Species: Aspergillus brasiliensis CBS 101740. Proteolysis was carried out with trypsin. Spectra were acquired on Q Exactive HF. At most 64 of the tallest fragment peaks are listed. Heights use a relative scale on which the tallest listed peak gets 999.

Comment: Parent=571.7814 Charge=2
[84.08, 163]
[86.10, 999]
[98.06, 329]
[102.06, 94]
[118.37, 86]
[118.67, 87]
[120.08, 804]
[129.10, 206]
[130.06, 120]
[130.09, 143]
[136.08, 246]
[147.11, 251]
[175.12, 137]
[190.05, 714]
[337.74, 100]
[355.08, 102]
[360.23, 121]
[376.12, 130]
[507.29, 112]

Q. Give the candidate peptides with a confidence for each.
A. (+42.01)-M(+15.99)EGLFFNVK (secure, 99%)

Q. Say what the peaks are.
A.
y1: 147.11
y3: 360.23
y4: 507.29
b1: 190.05
b3: 376.12
y1-H2O: 129.10
y1-NH3: 130.09
Imm-K-NH3: 84.08
Imm-L/I: 86.10
Imm-E: 102.06
Imm-F: 120.08

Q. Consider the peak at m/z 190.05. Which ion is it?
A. The peak at m/z 190.05 comes from b1, that is, the first residue (M), charge 1+.

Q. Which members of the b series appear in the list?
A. b1 and b3.

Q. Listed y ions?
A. y1, y3 and y4.